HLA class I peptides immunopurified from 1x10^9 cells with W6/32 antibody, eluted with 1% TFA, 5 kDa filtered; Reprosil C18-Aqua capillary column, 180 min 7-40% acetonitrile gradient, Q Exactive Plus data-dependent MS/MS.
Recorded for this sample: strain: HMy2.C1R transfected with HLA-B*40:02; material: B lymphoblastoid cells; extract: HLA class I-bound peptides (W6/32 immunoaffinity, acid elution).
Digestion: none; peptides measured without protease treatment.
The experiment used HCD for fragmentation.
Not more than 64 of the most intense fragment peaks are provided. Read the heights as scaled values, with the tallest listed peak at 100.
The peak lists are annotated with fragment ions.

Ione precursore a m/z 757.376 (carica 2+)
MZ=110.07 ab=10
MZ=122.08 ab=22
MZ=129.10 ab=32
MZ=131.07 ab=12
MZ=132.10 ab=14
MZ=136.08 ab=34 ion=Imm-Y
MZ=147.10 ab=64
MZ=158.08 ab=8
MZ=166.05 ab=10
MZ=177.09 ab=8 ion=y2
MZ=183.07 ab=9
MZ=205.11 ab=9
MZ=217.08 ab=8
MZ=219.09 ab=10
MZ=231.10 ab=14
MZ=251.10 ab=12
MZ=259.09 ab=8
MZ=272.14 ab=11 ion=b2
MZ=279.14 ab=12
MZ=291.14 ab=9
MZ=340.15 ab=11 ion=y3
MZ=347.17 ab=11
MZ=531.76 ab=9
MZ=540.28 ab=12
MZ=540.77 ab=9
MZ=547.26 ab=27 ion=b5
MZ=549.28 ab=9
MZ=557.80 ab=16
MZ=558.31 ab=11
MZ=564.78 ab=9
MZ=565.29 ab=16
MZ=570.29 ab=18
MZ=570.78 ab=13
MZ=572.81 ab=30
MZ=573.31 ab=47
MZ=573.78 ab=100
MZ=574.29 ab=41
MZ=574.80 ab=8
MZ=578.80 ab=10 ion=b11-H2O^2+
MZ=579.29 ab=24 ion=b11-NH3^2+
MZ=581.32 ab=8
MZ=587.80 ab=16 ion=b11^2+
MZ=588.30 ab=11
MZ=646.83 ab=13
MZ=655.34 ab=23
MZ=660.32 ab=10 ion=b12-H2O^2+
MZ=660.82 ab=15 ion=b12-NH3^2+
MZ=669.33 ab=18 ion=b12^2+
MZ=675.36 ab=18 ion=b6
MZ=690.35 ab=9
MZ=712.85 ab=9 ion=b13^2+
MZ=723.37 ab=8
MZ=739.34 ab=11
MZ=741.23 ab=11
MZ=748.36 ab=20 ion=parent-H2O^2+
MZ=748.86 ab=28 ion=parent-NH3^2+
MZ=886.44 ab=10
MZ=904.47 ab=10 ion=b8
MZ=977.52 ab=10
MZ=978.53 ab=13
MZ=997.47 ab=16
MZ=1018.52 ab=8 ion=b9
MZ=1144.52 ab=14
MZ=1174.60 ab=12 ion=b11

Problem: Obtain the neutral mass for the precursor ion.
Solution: That works out to 1512.737 Da: (m/z − 1.00728) × 2.

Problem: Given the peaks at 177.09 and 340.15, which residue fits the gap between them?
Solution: The step is 163.06; tyrosine (Y) has residue mass 163.06 and matches it.

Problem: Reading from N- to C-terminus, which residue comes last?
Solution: Alanine (A)

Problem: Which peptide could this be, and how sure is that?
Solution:
1) RDFGAKTQNGVYSA	99%

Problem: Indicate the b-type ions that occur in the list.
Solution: b2, b5, b6, b8, b9, b11, b12 and b13.

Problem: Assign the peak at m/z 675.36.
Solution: m/z 675.36 = b6; the first 6 residues (RDFGAK), charge 1+.